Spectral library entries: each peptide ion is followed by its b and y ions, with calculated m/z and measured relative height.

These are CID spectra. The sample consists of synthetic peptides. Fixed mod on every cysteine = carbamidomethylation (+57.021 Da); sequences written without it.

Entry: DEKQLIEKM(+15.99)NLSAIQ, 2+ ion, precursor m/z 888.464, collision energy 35
260.160 1 <y2>
331.198 1 <y3>
373.172 2 <b3>
418.230 3 <y4>
460.747 1 <y8^2>
501.230 7 <b4>
525.268 1 <y9^2>
531.314 2 <y5>
566.289 1 <b9^2>
614.314 14 <b5>
623.311 2 <b10^2>
638.352 1 <y11^2>
645.357 3 <y6>
679.853 8 <b11^2>
702.382 5 <y12^2>
723.369 7 <b12^2>
727.398 31 <b6>
758.887 29 <b13^2>
766.429 15 <y13^2>
792.392 5 <y7>
815.429 100 <b14^2>
830.951 33 <y14^2>
856.441 86 <b7>
920.487 14 <y8>
984.536 7 <b8>
1049.530 22 <y9>
1131.571 4 <b9>
1162.614 10 <y10>
1245.614 4 <b10>
1275.698 6 <y11>
1358.698 15 <b11>
1403.756 3 <y12>
1445.730 4 <b12>
1516.768 6 <b13>
1531.851 3 <y13>
1629.852 3 <b14>
1660.894 1 <y14>

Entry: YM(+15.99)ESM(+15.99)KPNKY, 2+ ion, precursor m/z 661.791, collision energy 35
310.176 8 <y2>
311.106 30 <b2>
424.219 3 <y3>
440.149 16 <b3>
442.221 1 <y7^2>
450.186 2 <b7^2>
506.742 10 <y8^2>
507.207 10 <b8^2>
521.272 51 <y4>
527.181 6 <b4>
571.254 100 <b9^2>
580.260 40 <y9^2>
649.367 13 <y5>
674.216 9 <b5>
796.402 9 <y6>
802.311 23 <b6>
883.434 26 <y7>
899.364 3 <b7>
1012.477 44 <y8>
1013.407 25 <b8>
1141.502 1 <b9>
1159.512 1 <y9>

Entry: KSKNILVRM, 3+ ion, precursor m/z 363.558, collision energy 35
150.058 5 <y1>
203.118 2 <y3^2>
216.134 3 <b2>
229.640 1 <b4^2>
259.660 6 <y4^2>
286.182 16 <b5^2>
306.159 8 <y2>
316.202 5 <y5^2>
342.724 48 <b6^2>
344.229 15 <b3>
373.223 1 <y6^2>
392.258 1 <b7^2>
405.228 100 <y3>
437.271 6 <y7^2>
458.272 2 <b4>
480.787 64 <y8^2>
518.312 46 <y4>
571.356 5 <b5>
631.396 4 <y5>
684.440 1 <b6>
745.439 2 <y6>

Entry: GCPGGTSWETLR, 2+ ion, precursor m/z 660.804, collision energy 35
218.059 2 <b2>
288.203 1 <y2>
315.112 1 <b3>
372.134 1 <b4>
389.251 1 <y3>
396.206 1 <y6^2>
429.155 1 <b5>
475.241 1 <y8^2>
518.293 1 <y4>
530.203 1 <b6>
552.278 100 <y10^2>
617.235 1 <b7>
632.293 1 <y11^2>
704.373 1 <y5>
791.405 3 <y6>
803.314 1 <b8>
892.452 2 <y7>
932.357 1 <b9>
949.474 2 <y8>
1006.495 1 <y9>
1033.404 1 <b10>
1103.548 17 <y10>
1146.488 1 <b11>

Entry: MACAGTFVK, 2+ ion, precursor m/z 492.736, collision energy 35
147.113 2 <y1>
203.085 19 <b2>
246.181 2 <y2>
276.163 1 <y5^2>
363.116 29 <b3>
391.697 59 <y7^2>
393.250 4 <y3>
427.215 9 <y8^2>
434.153 12 <b4>
551.319 38 <y5>
592.222 1 <b6>
622.356 53 <y6>
739.290 1 <b7>
782.387 100 <y7>
838.359 7 <b8>
853.424 31 <y8>

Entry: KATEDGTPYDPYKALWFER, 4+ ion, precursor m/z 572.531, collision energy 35
175.119 2 <y1>
200.139 1 <b2>
226.119 1 <y3^2>
273.132 1 <b5^2>
301.187 2 <b3>
301.643 2 <b6^2>
304.162 1 <y2>
317.180 1 <y7^3>
319.158 3 <y4^2>
352.167 16 <b7^2>
400.693 1 <b8^2>
403.885 16 <y9^3>
411.219 2 <y6^2>
430.230 2 <b4>
442.228 8 <y10^3>
451.230 9 <y3>
475.266 1 <y7^2>
482.225 4 <b9^2>
513.244 3 <b14^3>
539.738 16 <b10^2>
545.257 9 <b5>
556.798 5 <y8^2>
562.616 3 <y13^3>
581.623 1 <y14^3>
602.278 9 <b6>
605.324 79 <y9^2>
612.965 5 <b16^3>
619.965 1 <y15^3>
637.309 11 <y4>
662.838 41 <y10^2>
662.979 41 <y16^3>
696.662 1 <y17^3>
703.326 41 <b7>
720.341 4 <y18^3>
733.844 1 <b13^2>
744.370 23 <y11^2>
750.393 3 <y5>
769.362 8 <b14^2>
792.896 100 <y12^2>
800.378 1 <b8>
821.430 4 <y6>
825.904 5 <b15^2>
843.420 1 <y13^2>
871.930 1 <y14^2>
918.944 1 <b16^2>
929.444 1 <y15^2>
949.525 1 <y7>
963.442 1 <b9>
1044.489 1 <y17^2>
1078.469 1 <b10>
1112.589 1 <y8>
1175.521 1 <b11>
1209.641 1 <y9>

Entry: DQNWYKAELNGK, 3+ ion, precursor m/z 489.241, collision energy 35
147.113 6 <y1>
204.134 2 <y2>
216.134 3 <y4^2>
244.093 14 <b2>
316.174 3 <y6^2>
318.177 3 <y3>
358.136 8 <b3>
380.222 12 <y7^2>
418.190 7 <b6^2>
431.261 40 <y4>
453.709 88 <b7^2>
461.753 51 <y8^2>
518.230 6 <b8^2>
544.215 6 <b4>
554.793 18 <y9^2>
560.304 12 <y5>
574.772 7 <b9^2>
611.814 100 <y10^2>
631.341 12 <y6>
660.304 11 <b11^2>
707.278 5 <b5>
759.436 3 <y7>
835.373 1 <b6>
906.410 1 <b7>
922.499 1 <y8>
1035.453 1 <b8>
1148.537 1 <b9>
1222.621 1 <y10>

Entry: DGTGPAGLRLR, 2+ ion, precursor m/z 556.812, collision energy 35
173.056 1 <b2>
175.119 1 <y1>
274.103 1 <b3>
288.203 1 <y2>
307.708 1 <y5^2>
331.125 1 <b4>
343.227 1 <y6^2>
391.753 1 <y7^2>
413.214 1 <b9^2>
420.264 2 <y8^2>
428.178 1 <b5>
444.304 1 <y3>
470.788 1 <y9^2>
499.215 100 <b6>
499.299 100 <y10^2>
614.410 1 <y5>
669.320 1 <b8>
685.447 1 <y6>
782.500 1 <y7>
825.421 1 <b9>
839.521 1 <y8>
938.505 1 <b10>
940.569 1 <y9>

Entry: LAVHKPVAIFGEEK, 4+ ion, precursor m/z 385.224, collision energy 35
147.113 1 <y1>
185.128 3 <b2>
203.103 1 <y3^2>
211.132 1 <b4^2>
231.613 7 <y4^2>
272.841 1 <b8^3>
276.155 4 <y2>
284.197 1 <b3>
305.148 36 <y5^2>
310.536 12 <b9^3>
359.559 24 <b10^3>
361.690 1 <y6^2>
373.213 1 <y10^3>
373.240 1 <b7^2>
378.566 1 <b11^3>
405.198 4 <y3>
408.758 6 <b8^2>
418.900 1 <y11^3>
421.580 3 <b12^3>
451.922 8 <y12^3>
462.219 51 <y4>
464.594 3 <b13^3>
465.300 100 <b9^2>
475.601 2 <y13^3>
495.269 1 <y9^2>
538.834 14 <b10^2>
549.351 1 <b5>
559.316 1 <y10^2>
567.345 4 <b11^2>
609.288 13 <y5>
627.846 1 <y11^2>
631.866 1 <b12^2>
646.404 1 <b6>
722.372 1 <y6>
745.472 1 <b7>
793.409 1 <y7>
816.509 1 <b8>
929.593 1 <b9>

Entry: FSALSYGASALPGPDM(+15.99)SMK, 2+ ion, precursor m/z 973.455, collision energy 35
306.145 1 <b3>
365.185 1 <y3>
419.229 1 <b4>
496.233 1 <y9^2>
506.261 1 <b5>
512.221 1 <y4>
575.268 1 <y11^2>
627.248 1 <y5>
639.297 1 <y13^2>
669.324 2 <b6>
724.300 2 <y6>
726.346 1 <b7>
764.345 1 <y15^2>
781.322 5 <y7>
797.383 2 <b8>
820.887 1 <y16^2>
856.405 1 <y17^2>
878.375 100 <y8>
884.415 2 <b9>
899.921 2 <y18^2>
955.452 41 <b10>
991.459 22 <y9>
1062.496 7 <y10>
1068.536 19 <b11>
1149.528 9 <y11>
1165.589 1 <b12>
1220.565 2 <y12>
1222.610 1 <b13>
1277.586 9 <y13>
1319.663 1 <b14>
1434.690 1 <b15>
1440.650 3 <y14>
1527.682 2 <y15>
1581.725 1 <b16>
1640.766 1 <y16>
1668.757 1 <b17>
1711.803 1 <y17>
1798.835 1 <y18>
1799.798 1 <b18>

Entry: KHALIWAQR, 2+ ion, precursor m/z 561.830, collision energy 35
175.119 2 <y1>
266.161 2 <b2>
282.187 1 <b5^2>
303.178 1 <y2>
337.193 1 <y5^2>
337.198 1 <b3>
374.215 2 <y3>
375.227 1 <b6^2>
429.253 1 <y7^2>
450.282 2 <b4>
497.783 100 <y8^2>
563.366 1 <b5>
673.378 7 <y5>
749.446 1 <b6>
786.462 11 <y6>
820.483 1 <b7>
857.499 18 <y7>
948.541 1 <b8>
994.558 5 <y8>